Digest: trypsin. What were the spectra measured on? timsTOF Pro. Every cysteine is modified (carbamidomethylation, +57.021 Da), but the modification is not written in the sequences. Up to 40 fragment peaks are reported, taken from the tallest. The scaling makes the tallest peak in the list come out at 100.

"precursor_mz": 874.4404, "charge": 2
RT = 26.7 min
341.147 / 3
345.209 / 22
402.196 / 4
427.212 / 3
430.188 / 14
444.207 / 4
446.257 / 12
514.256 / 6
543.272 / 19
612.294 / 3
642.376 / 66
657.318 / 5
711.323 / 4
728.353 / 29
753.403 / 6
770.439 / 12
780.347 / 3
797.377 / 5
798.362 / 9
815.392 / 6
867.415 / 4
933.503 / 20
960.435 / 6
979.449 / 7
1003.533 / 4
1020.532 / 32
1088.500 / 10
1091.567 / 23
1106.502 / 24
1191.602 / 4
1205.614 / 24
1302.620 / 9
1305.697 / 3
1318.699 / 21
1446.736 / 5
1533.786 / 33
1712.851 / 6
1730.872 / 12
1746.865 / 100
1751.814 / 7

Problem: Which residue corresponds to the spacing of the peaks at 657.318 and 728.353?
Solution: The match is alanine (A): gap 71.035, residue mass 71.037.

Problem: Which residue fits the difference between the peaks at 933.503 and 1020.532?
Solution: The match is serine (S): gap 87.029, residue mass 87.032.

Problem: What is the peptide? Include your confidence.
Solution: DVSGALNASYQPVTPTK (99%)

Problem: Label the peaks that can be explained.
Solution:
y3	345.209
y4	446.257
y6	642.376
y7	770.439
y8	933.503
y9	1020.532
y10	1091.567
y11	1205.614
y12	1318.699
y14	1446.736
y15	1533.786
b5	430.188
b6	543.272
b7	657.318
b8	728.353
b9	815.392
b11	1106.502
b13	1302.620
y7-17	753.403
b4-18	341.147
b8-17	711.323
b9-18	797.377
b9-17	798.362
b10-18	960.435
b11-18	1088.500
a5	402.196

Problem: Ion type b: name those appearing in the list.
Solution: b5, b6, b7, b8, b9, b11 and b13.

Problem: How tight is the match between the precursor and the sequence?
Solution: Calculation gives m/z 874.4467, hence an error of -7.2 ppm.

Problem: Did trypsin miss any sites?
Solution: No missed cleavages.

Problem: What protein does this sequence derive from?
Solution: Chalcone isomerase domain-containing protein (PDIGIT_LOCUS5983, A0A9W4UBF9), residues 374 to 390.